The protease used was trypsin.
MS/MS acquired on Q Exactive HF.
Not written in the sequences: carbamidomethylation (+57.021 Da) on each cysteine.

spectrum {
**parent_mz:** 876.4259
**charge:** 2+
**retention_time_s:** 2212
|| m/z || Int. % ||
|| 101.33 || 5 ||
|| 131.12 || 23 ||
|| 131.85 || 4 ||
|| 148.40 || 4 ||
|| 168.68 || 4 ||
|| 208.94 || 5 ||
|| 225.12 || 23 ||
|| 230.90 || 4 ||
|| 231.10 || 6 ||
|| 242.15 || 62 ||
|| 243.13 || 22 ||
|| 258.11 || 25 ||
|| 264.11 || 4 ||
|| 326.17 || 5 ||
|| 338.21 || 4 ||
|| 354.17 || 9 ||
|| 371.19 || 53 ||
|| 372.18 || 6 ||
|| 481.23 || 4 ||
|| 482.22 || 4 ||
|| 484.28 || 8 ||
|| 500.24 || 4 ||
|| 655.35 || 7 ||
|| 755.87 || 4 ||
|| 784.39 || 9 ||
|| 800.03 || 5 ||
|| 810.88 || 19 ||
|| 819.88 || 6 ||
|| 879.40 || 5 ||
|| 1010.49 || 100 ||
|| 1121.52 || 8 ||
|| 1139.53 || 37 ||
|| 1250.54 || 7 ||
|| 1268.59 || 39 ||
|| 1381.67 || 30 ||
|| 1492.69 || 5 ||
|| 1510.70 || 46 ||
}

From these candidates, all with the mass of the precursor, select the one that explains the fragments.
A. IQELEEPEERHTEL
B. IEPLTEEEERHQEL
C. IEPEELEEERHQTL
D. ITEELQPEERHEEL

IQELEEPEERHTEL, listed as A.

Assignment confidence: confident
Fragment ions: y5 = 655.35, y6 = 784.39, y8 = 1010.49, y9 = 1139.53, y10 = 1268.59, y11 = 1381.67, y12 = 1510.70, y13 2+ = 819.88, b2 = 242.15, b3 = 371.19, b4 = 484.28, b13 2+ = 810.88, y2-H2O = 243.13, y4-H2O = 481.23, y9-H2O = 1121.52, y10-H2O = 1250.54, y12-H2O = 1492.69, b2-NH3 = 225.12, b3-NH3 = 354.17, internal TE = 231.10, internal QE = 258.11, internal ELE = 372.18, internal QELE = 500.24